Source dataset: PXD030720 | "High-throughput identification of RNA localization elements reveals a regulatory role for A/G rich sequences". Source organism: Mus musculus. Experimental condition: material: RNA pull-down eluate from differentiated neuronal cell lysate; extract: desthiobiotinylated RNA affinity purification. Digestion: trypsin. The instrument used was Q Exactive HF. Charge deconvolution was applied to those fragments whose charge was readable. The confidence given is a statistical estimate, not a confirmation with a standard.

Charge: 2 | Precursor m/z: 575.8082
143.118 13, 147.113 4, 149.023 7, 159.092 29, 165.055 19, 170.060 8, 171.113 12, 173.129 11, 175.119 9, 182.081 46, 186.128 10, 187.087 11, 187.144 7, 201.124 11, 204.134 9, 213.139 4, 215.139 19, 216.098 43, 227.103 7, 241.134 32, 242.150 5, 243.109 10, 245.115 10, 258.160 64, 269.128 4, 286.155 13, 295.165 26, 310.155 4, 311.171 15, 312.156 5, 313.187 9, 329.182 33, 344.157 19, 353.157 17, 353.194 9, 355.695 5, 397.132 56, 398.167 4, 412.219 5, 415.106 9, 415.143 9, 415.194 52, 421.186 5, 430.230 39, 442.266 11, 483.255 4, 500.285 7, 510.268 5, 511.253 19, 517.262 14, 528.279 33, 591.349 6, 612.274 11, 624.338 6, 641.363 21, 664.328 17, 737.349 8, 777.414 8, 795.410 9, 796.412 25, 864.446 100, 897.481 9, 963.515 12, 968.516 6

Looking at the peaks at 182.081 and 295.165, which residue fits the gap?
Subtraction gives 113.084, which matches the residue mass of leucine or isoleucine (L/I) (113.084).

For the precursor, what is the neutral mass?
1149.602 Da, which is the difference m/z − 1.00728 multiplied by 2.

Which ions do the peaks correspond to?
[(182.081, "y1"), (216.098, "b2"), (295.165, "y2"), (311.171, "LSQ-H2O internal"), (313.187, "QAI internal"), (329.182, "LSQ internal"), (344.157, "b3"), (398.167, "b4-NH3"), (415.194, "b4"), (442.266, "ILSQ internal"), (500.285, "a5"), (510.268, "b5-H2O"), (511.253, "b5-NH3"), (528.279, "b5"), (624.338, "b6-NH3"), (641.363, "b6")]

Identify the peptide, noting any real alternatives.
{"TNQAILSQLY": 0.99}